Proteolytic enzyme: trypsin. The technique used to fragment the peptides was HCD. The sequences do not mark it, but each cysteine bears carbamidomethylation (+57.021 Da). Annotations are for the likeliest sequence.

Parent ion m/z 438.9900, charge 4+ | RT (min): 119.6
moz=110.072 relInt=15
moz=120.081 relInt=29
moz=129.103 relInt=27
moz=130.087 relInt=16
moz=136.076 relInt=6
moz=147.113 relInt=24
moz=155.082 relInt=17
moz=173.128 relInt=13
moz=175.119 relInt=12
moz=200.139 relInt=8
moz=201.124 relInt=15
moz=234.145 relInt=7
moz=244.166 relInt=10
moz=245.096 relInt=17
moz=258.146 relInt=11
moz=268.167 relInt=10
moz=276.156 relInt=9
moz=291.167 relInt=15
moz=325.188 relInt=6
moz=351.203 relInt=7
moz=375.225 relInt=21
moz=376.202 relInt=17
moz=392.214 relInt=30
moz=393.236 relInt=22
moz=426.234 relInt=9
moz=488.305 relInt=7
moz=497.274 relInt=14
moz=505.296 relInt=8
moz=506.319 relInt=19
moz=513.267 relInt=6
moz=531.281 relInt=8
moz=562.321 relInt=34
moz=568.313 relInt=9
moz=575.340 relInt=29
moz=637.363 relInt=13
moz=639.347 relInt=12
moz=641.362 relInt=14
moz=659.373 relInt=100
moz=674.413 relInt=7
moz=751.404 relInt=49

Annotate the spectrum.
147.113  y1
234.145  y2
291.167  y3
392.214  y4
505.296  y5
562.321  y6
659.373  y7
393.236  b3
506.319  b4
637.363  b5
751.404  b6
376.202  b6++
129.103  y1-H2O
130.087  y1-NH3
641.362  y7-H2O
375.225  b3-H2O
488.305  b4-H2O
155.082  int. PG
245.096  int. PM[Oxidation]
268.167  int. PGL
426.234  int. PGLTG
513.267  int. PGLTGS
110.072  Imm-H

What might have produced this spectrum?
RVHLMNPM[Oxidation]VPGLTGSK
Confidence in the match: 90%
Runners-up: none in contention

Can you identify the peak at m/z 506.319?
mz=506.319; ion=b4; description=the first 4 residues (RVHL), charge 1+